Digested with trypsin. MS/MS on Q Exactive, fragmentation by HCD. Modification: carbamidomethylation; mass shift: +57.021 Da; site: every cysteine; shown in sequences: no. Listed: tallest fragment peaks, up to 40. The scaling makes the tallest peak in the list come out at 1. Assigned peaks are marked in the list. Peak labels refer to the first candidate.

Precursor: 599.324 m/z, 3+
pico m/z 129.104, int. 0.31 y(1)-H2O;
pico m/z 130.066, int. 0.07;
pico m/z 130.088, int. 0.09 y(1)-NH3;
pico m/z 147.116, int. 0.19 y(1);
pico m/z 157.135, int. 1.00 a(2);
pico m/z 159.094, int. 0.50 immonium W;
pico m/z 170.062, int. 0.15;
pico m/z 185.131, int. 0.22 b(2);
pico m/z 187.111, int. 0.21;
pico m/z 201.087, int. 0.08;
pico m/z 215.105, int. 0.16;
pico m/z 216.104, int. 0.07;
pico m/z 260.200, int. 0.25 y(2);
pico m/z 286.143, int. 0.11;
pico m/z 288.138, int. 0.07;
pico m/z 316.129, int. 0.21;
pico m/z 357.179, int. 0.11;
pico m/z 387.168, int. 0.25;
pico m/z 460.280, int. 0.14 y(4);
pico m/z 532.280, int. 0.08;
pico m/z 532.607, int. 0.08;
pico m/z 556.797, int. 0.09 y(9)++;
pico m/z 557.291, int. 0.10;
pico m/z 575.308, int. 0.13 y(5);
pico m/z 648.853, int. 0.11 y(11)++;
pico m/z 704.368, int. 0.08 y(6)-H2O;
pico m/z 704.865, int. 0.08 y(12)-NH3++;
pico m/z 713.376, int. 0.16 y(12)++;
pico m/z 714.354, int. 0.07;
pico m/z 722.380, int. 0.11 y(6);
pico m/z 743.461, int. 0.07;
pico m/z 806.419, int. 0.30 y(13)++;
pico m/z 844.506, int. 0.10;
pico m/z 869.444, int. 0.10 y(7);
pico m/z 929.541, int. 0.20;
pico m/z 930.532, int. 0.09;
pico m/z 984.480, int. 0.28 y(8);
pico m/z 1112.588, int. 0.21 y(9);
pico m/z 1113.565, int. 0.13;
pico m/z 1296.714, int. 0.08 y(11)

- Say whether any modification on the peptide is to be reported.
  None.

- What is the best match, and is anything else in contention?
  * AIWEAIKDFFDAEIK, 99%

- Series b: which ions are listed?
  b2.